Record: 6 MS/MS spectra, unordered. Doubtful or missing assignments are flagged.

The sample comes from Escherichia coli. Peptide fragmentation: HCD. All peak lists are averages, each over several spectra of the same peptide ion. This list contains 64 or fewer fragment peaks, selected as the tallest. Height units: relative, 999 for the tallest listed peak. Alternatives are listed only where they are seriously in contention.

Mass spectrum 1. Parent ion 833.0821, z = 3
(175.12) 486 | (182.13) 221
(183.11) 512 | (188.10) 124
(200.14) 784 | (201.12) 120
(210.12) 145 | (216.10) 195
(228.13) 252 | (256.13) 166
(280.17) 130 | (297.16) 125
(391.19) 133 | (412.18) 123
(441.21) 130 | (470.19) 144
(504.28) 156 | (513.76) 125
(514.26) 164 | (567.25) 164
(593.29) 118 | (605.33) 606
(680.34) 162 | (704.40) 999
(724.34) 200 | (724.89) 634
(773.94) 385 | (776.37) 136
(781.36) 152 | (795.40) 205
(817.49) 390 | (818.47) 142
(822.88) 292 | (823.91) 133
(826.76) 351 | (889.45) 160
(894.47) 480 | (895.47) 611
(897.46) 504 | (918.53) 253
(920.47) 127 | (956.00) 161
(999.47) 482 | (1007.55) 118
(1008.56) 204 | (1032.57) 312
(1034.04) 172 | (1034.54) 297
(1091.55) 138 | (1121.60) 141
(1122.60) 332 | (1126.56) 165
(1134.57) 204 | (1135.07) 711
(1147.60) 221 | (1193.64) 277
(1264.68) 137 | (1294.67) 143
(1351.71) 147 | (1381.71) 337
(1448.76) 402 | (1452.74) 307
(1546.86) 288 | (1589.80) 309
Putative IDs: {"Q(deam)VSDGVAHIHASFN(deam)NTIVTITDR": "good"}
Protein's organism: Escherichia coli
Peak assignments: 175.12 -> y1, 188.10 -> NT-CO internal, 201.12 -> a2, 216.10 -> NT internal, 228.13 -> GVA internal, 391.19 -> y3, 470.19 -> b5-H2O, 504.28 -> y4, 514.26 -> b10-H2O 2+, 593.29 -> b12-H2O 2+, 605.33 -> y5, 704.40 -> y6, 724.34 -> b14-H2O 2+, 781.36 -> b15-H2O 2+, 795.40 -> y14 2+, 918.53 -> y8, 920.47 -> y16 2+, 956.00 -> y17 2+, 1032.57 -> y9, 1034.04 -> y19 2+, 1034.54 -> y19 2+ isotope, 1091.55 -> y20 2+, 1126.56 -> y21-NH3 2+, 1135.07 -> y21 2+, 1147.60 -> y10, 1294.67 -> y11, 1381.71 -> y12, 1452.74 -> y13, 1589.80 -> y14

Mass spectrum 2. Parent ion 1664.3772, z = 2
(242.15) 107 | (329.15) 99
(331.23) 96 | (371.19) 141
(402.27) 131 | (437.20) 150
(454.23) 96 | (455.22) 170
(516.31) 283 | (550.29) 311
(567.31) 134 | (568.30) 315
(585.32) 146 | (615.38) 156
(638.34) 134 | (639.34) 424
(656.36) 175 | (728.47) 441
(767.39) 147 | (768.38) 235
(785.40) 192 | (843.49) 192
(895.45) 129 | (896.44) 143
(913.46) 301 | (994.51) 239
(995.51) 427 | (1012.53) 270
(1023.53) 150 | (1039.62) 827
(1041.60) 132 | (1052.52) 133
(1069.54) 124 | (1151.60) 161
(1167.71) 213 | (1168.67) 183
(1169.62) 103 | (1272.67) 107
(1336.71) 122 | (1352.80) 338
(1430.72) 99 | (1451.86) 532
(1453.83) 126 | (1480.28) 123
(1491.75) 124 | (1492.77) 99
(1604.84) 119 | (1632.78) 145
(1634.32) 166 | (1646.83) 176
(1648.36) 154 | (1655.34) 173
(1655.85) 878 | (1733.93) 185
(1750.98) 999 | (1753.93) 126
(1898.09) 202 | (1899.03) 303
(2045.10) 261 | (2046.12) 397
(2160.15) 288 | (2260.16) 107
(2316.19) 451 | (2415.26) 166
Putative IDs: {"QLETLAEQVGVDFFPSDVGQKPVDIVNAALK": "firm"}
Protein's organism: Escherichia coli
Peak assignments: 242.15 -> b2, 329.15 -> AEQ internal, 331.23 -> y3, 371.19 -> b3, 402.27 -> y4, 454.23 -> b4-H2O, 455.22 -> b4-NH3, 516.31 -> y5, 567.31 -> b5-H2O, 568.30 -> b5-NH3, 585.32 -> b5, 615.38 -> y6, 638.34 -> b6-H2O, 639.34 -> b6-NH3, 656.36 -> b6, 728.47 -> y7, 767.39 -> b7-H2O, 768.38 -> b7-NH3, 785.40 -> b7, 843.49 -> y8, 895.45 -> b8-H2O, 896.44 -> b8-NH3, 913.46 -> b8, 994.51 -> b9-H2O, 995.51 -> b9-NH3, 1012.53 -> b9, 1039.62 -> y10, 1052.52 -> b10-NH3, 1069.54 -> b10, 1151.60 -> b11-NH3, 1167.71 -> y11, 1336.71 -> y25 2+, 1352.80 -> y13, 1430.72 -> b13, 1451.86 -> y14, 1655.34 -> precursor-H2O 2+, 1655.85 -> precursor-NH3 2+, 1733.93 -> y17-NH3, 1750.98 -> y17, 2045.10 -> y19, 2046.12 -> y19 isotope, 2160.15 -> y20, 2316.19 -> y22, 2415.26 -> y23

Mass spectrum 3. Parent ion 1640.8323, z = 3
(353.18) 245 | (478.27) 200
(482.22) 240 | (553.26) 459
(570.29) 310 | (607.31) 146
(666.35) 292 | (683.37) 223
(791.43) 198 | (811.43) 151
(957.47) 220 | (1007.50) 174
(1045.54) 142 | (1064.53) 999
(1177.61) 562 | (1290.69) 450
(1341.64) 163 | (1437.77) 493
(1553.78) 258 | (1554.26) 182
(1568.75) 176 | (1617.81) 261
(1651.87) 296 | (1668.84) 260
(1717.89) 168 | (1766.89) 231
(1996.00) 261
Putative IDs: {"QIQEALQYAN(deam)QAQVTKPQIQQTGEDITQDTLFLLGSEALESMIK": "good"}
Protein's organism: Escherichia coli
Peak assignments: 353.18 -> b3-NH3, 478.27 -> y4, 482.22 -> b4-NH3, 553.26 -> b5-NH3, 570.29 -> b5, 607.31 -> y5, 666.35 -> b6-NH3, 683.37 -> b6, 791.43 -> y7, 811.43 -> b7, 957.47 -> b8-NH3, 1007.50 -> y9, 1045.54 -> b9, 1064.53 -> y10, 1177.61 -> y11, 1290.69 -> y12, 1341.64 -> b12-H2O, 1437.77 -> y13, 1568.75 -> b14-H2O, 1651.87 -> y15

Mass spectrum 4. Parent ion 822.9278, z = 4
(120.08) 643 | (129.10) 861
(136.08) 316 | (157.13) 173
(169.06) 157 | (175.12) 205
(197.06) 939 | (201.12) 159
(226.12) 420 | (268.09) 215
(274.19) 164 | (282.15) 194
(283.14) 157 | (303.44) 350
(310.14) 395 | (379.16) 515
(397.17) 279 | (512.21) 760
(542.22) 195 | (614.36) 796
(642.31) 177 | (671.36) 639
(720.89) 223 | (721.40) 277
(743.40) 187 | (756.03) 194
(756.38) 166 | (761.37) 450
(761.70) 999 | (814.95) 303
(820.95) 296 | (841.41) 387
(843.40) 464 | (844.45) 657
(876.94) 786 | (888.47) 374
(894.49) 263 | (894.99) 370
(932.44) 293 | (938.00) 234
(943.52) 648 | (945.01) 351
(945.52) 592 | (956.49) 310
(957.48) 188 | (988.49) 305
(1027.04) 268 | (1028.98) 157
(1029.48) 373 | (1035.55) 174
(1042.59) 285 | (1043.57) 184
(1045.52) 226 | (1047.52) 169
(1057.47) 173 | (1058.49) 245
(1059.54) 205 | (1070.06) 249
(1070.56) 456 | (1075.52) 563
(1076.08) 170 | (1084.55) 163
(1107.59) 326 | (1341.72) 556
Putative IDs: {"QEGREALGFSPELVM(ox)SVTGNKVVTEPLAGTR": "good"}
Peak assignments: 120.08 -> immonium F, 175.12 -> y1, 614.36 -> y6, 642.31 -> b12-H2O 2+, 671.36 -> y13 2+, 743.40 -> y7, 814.95 -> y16 2+, 841.41 -> b8, 844.45 -> y8, 888.47 -> y17 2+, 938.00 -> y18 2+, 943.52 -> y9, 988.49 -> b9, 1042.59 -> y10, 1047.52 -> a10, 1058.49 -> b10-NH3, 1075.52 -> b10, 1107.59 -> y21 2+

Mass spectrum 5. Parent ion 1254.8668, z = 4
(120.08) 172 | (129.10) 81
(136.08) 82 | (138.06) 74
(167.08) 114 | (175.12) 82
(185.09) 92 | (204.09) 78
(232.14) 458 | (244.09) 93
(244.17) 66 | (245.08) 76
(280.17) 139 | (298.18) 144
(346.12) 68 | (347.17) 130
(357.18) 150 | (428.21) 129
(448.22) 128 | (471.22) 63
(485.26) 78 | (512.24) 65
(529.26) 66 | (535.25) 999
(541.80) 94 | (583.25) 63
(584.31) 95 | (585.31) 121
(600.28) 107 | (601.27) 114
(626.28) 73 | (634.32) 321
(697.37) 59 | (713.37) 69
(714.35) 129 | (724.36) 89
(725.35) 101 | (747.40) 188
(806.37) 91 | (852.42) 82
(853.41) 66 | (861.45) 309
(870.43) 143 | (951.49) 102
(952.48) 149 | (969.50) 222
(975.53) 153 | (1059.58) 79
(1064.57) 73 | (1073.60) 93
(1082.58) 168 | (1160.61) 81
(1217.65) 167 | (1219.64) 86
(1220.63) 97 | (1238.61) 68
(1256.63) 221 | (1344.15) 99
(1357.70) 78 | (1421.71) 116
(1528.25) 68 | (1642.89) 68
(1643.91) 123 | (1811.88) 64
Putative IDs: {"QDLATGGVQVLSSTFLDETPSLAPNGTMVIYSSSQGM(ox)GSVLNLVSTDGR": "fair", "QDLATGGVQVLSSTFLDETPSLAPNGTM(ox)VIYSSSQGMGSVLNLVSTDGR": "speculative"}
Protein's organism: Escherichia coli
Peak assignments, taking the likeliest candidate: 120.08 -> immonium F, 136.08 -> immonium Y, 167.08 -> PS-H2O internal, 175.12 -> y1, 185.09 -> PS internal, 232.14 -> y2, 244.09 -> b2, 245.08 -> DE internal, 280.17 -> PSL-H2O internal, 298.18 -> PSL internal, 346.12 -> DET internal, 347.17 -> y3, 357.18 -> b3, 428.21 -> b4, 448.22 -> y4, 512.24 -> b5-NH3, 529.26 -> b5, 535.25 -> y5, 600.28 -> PNGTMV internal, 626.28 -> b7-NH3, 634.32 -> y6, 724.36 -> b8-H2O, 725.35 -> b8-NH3, 747.40 -> y7, 852.42 -> b9-H2O, 853.41 -> b9-NH3, 861.45 -> y8, 870.43 -> b9, 951.49 -> b10-H2O, 952.48 -> b10-NH3, 969.50 -> b10, 1064.57 -> b11-H2O, 1073.60 -> y10, 1082.58 -> b11, 1217.65 -> y12, 1357.70 -> b14, 1421.71 -> y14

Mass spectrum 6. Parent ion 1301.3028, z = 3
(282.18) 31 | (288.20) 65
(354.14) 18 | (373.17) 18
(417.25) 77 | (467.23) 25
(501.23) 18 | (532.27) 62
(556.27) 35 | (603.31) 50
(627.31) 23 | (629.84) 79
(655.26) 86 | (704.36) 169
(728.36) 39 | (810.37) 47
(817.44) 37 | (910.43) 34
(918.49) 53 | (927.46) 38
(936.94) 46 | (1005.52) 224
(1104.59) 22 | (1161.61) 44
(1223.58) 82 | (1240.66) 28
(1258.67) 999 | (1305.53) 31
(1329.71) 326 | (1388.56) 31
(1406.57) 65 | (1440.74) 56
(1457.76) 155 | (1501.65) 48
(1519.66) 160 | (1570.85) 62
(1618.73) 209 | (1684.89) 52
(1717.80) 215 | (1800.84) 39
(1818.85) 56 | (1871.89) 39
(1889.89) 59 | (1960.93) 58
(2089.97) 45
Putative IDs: {"Q(pyro)EPTDTPVSHDDTIVVTAAEQNLQAPGVSTITADEIR": "firm"}
Protein's organism: Escherichia coli
Peak assignments: 288.20 -> y2, 373.17 -> TAAE internal, 417.25 -> y3, 532.27 -> y4, 603.31 -> y5, 629.84 -> y12 2+, 655.26 -> b6, 704.36 -> y6, 817.44 -> y7, 918.49 -> y8, 1005.52 -> y9, 1104.59 -> y10, 1161.61 -> y11, 1240.66 -> y12-H2O, 1258.67 -> y12, 1305.53 -> b12, 1329.71 -> y13, 1388.56 -> b13-H2O, 1406.57 -> b13, 1440.74 -> y14-NH3, 1457.76 -> y14, 1501.65 -> b14-H2O, 1519.66 -> b14, 1570.85 -> y15, 1618.73 -> b15, 1684.89 -> y16, 1717.80 -> b16, 1800.84 -> b17-H2O, 1818.85 -> b17, 1871.89 -> b18-H2O, 1889.89 -> b18, 1960.93 -> b19, 2089.97 -> b20